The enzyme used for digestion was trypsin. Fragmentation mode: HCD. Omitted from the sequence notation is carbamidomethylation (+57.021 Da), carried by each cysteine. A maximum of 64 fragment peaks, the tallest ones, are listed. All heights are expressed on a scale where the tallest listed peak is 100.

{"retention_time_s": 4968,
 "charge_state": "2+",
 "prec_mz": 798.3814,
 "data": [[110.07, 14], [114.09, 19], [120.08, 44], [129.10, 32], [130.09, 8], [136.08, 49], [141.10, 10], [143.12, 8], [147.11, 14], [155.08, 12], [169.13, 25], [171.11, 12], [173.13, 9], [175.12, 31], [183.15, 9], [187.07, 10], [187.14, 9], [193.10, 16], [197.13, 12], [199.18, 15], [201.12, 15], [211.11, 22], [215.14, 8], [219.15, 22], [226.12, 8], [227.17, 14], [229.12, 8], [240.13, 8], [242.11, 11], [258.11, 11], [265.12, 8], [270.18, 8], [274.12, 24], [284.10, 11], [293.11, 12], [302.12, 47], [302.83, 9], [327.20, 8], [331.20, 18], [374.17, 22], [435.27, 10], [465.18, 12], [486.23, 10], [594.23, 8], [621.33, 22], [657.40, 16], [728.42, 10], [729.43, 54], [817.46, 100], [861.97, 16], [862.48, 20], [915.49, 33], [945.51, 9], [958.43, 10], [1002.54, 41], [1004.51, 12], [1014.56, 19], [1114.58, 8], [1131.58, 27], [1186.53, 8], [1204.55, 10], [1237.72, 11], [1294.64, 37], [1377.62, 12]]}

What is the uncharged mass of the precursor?
Subtract 1.00728 from the m/z and multiply the result by 2: 1594.748 Da.

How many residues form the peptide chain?
Its length is 13 residues.

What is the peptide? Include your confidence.
(ac)-VCYEGQPVGEFIR
P(correct): 85%

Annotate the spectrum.
175.12: y1 +R, 435.27: y3 +FI, 621.33: y5 +GE, 817.46: y7 +PV, 945.51: y8 +Q, 1002.54: y9 +G, 1131.58: y10 +E, 1294.64: y11 +Y, 302.12: b2 +(ac)-VC, 465.18: b3 +Y, 594.23: b4 +E, 284.10: b2-18, 114.09: a1, 274.12: a2, 169.13: int. PV-28, 187.07: int. EG, 197.13: int. PV, 226.12: int. QP, 265.12: int. YE-28, 293.11: int. YE, 120.08: imm(F), 136.08: imm(Y)

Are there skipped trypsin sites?
Zero missed sites.

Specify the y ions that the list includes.
y1, y3, y5, y7, y8, y9, y10 and y11.

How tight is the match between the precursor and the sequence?
The theoretical value, m/z 798.3798, yields a relative error of +2.0 ppm.